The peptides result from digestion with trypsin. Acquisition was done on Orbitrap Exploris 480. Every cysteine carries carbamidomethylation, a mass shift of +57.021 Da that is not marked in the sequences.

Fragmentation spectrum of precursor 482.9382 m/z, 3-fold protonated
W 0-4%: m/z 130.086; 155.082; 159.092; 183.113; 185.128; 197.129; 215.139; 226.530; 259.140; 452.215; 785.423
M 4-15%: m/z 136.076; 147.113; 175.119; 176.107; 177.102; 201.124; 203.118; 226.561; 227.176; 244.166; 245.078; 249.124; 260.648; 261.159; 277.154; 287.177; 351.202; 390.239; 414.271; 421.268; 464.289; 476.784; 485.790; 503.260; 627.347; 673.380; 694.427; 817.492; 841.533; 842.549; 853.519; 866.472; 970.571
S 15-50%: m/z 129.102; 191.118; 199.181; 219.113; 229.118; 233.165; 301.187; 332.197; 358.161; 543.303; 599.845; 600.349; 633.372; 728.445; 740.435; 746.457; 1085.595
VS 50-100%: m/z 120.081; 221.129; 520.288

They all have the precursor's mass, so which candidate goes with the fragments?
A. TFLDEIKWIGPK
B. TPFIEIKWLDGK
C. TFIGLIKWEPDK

A fits best. Matching the b and y ions to the spectrum gives 15 for A, 2 for B and 6 for C.

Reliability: 99%
Fragment matches:
- Imm-F, 120.081
- y1-H2O+, 129.102
- y1-NH3+, 130.086
- y1+, 147.113
- GP internal, 155.082
- Imm-W, 159.092
- LD-CO internal, 201.124
- a2+, 221.129
- LD internal, 229.118
- FL-CO internal, 233.165
- y2+, 244.166
- DE internal, 245.078
- b2+, 249.124
- FL internal, 261.159
- y3+, 301.187
- LDE internal, 358.161
- y4+, 414.271
- y7++, 421.268
- y8-H2O++, 476.784
- y8++, 485.790
- y9++, 543.303
- y10++, 599.845
- y5+, 600.349
- y11++, 673.380
- y6+, 728.445
- y7+, 841.533
- y8+, 970.571
- y9+, 1085.595
Probably mixed in: FALLPFTR, 2+, precursor 482.78. Ions: y1+ 175.119, b2+ 219.113, b3+ 332.197, y4+ 520.288, y5+ 633.372, y6+ 746.457, y7+ 817.492